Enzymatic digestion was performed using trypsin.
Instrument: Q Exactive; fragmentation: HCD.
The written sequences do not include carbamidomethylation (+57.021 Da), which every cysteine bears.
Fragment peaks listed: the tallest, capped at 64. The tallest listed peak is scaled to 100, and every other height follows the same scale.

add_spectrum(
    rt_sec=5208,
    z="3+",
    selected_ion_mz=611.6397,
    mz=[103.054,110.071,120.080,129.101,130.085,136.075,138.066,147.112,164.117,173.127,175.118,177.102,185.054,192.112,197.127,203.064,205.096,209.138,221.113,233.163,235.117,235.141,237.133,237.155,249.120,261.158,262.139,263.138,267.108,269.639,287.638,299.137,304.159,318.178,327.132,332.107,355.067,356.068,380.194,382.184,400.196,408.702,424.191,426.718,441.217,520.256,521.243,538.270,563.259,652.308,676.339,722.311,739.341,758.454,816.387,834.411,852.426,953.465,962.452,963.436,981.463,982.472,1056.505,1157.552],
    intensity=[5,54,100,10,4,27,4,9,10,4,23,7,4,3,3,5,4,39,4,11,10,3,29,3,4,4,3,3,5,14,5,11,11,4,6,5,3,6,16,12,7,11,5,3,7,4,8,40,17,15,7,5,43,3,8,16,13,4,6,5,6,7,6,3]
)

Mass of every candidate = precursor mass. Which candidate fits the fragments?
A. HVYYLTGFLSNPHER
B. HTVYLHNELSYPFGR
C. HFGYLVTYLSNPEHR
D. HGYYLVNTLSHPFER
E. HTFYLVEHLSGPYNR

Answer: A, HVYYLTGFLSNPHER.

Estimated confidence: 0.99
Marked peaks:
m/z 175.118: y1
m/z 304.159: y2
m/z 441.217: y3
m/z 221.113: y3^2
m/z 538.270: y4
m/z 269.639: y4^2
m/z 652.308: y5
m/z 739.341: y6
m/z 852.426: y7
m/z 426.718: y7^2
m/z 1056.505: y9
m/z 1157.552: y10
m/z 237.133: b2
m/z 400.196: b3
m/z 563.259: b4
m/z 676.339: b5
m/z 834.411: b7
m/z 981.463: b8
m/z 424.191: y3-17
m/z 520.256: y4-18
m/z 521.243: y4-17
m/z 722.311: y6-17
m/z 982.472: y8-17
m/z 382.184: b3-18
m/z 380.194: b6-18^2
m/z 816.387: b7-18
m/z 408.702: b7-18^2
m/z 209.138: a2
m/z 177.102: internal-GF-28
m/z 205.096: internal-GF
m/z 233.163: internal-FL-28
m/z 235.117: internal-PH
m/z 235.141: internal-VY-28
m/z 261.158: internal-FL
m/z 263.138: internal-VY
m/z 267.108: internal-HE
m/z 299.137: internal-YY-28
m/z 318.178: internal-GFL
m/z 327.132: internal-YY
m/z 110.071: H immonium
m/z 120.080: F immonium
m/z 136.075: Y immonium